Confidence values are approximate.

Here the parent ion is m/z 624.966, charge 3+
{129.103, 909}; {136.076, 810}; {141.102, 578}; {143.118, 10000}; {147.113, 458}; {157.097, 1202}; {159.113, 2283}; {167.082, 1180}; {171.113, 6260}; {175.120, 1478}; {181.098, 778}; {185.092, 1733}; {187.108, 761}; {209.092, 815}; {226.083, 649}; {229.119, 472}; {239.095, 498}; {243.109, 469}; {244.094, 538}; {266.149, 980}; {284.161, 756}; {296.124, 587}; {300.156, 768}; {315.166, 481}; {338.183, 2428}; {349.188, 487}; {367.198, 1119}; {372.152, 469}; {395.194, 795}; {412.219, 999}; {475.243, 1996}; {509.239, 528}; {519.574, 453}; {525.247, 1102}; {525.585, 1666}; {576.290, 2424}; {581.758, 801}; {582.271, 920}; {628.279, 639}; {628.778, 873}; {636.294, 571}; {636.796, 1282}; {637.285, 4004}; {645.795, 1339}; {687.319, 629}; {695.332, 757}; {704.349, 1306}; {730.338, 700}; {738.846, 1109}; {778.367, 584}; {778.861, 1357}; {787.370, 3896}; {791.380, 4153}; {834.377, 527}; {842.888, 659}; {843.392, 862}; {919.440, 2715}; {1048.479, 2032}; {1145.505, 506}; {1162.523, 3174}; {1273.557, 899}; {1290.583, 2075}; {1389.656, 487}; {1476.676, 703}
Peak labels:
y1+ +R 175.120
y2+ +Y 338.183
y3+ +H 475.243
y4+ +T 576.290
y5+ +Q 704.349
y6+ +S 791.380
y7+ +Q 919.440
y8+ +E 1048.479
y9+ +N 1162.523
y10+ +Q 1290.583
y10++ 645.795
y11+ +V 1389.656
y11++ 695.332
y12+ +S 1476.676
y12++ 738.846
y13++ +P 787.370
y13+++ 525.247
b2+ +AV 171.113
b3+ +E 300.156
y5-NH3+ 687.319
y9-NH3+ 1145.505
y10-NH3+ 1273.557
y10-H2O++ 636.796
y10-NH3++ 637.285
y12-NH3++ 730.338
y13-H2O++ 778.367
y13-NH3++ 778.861
y14-H2O++ 842.888
a2+ 143.118
int. PS-CO 157.097
int. SV-CO 159.113
int. PS-H2O 167.082
int. PS 185.092
int. SV 187.108
int. NE-H2O 226.083
int. VE 229.119
int. QN 243.109
int. NE 244.094
int. PSV-H2O 266.149
int. PSV 284.161
int. SVQ 315.166
int. QNE 372.152
int. PSVQ 412.219
Y immonium 136.076
y13+++ 13C 525.585
y14-H2O++ 13C 843.392
Top hit: AVEPSVQNEQSQTHYR
ID confidence: 99%
Also possible: none close
Modified residues: none
Intensity explained: 86%
Bonds covered: 14 of 15
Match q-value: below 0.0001
Measured neutral mass: 1871.876 Da
Order taken from the database: A1-V2

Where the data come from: Proteins were proteolysed with trypsin. Spectra were acquired by HCD fragmentation.